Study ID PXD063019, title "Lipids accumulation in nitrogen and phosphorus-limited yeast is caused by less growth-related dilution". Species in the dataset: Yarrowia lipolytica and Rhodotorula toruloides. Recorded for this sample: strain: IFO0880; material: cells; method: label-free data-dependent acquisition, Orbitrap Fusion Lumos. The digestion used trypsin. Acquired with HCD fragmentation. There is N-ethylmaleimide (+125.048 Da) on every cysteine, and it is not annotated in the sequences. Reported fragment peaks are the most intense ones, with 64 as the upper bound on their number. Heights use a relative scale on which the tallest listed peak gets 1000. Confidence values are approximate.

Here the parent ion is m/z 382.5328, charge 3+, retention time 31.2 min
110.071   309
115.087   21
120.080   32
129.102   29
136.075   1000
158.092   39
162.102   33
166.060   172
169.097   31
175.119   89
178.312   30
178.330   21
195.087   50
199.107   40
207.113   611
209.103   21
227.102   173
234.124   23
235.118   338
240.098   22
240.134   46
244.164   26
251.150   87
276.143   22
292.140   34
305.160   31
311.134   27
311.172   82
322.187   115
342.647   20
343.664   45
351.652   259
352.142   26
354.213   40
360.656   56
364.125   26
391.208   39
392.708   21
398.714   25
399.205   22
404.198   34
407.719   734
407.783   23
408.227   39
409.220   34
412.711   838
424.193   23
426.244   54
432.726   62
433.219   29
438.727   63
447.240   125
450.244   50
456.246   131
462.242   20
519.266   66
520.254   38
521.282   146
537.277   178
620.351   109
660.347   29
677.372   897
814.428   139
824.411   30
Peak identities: 175.119 (y1), 322.187 (y2), 450.244 (y3), 521.282 (y4), 620.351 (y5), 677.372 (y6), 814.428 (y7), 407.719 (y7++), 456.246 (y8++), 824.411 (b8), 158.092 (y1-NH3), 305.160 (y2-NH3), 433.219 (y3-NH3), 660.347 (y6-NH3), 399.205 (y7-NH3++), 207.113 (a2), 195.087 (int(HG)), 235.118 (int(PH)), 292.140 (int(PHG)), 391.208 (int(PHGV)), 462.242 (int(PHGVA)), 110.071 (imm. H), 120.080 (imm. F), 136.075 (imm. Y)
Top hit: AYPHGVAQFR
How sure: 0.99
Competing matches: none
Modifications: none | Theoretical neutral mass: 1144.5778 Da | Precursor error: -1.1 ppm | Matched intensity: 63% | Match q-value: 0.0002 | Observed mass: 1144.577 Da | Residues the ladder does not order: A1-Y2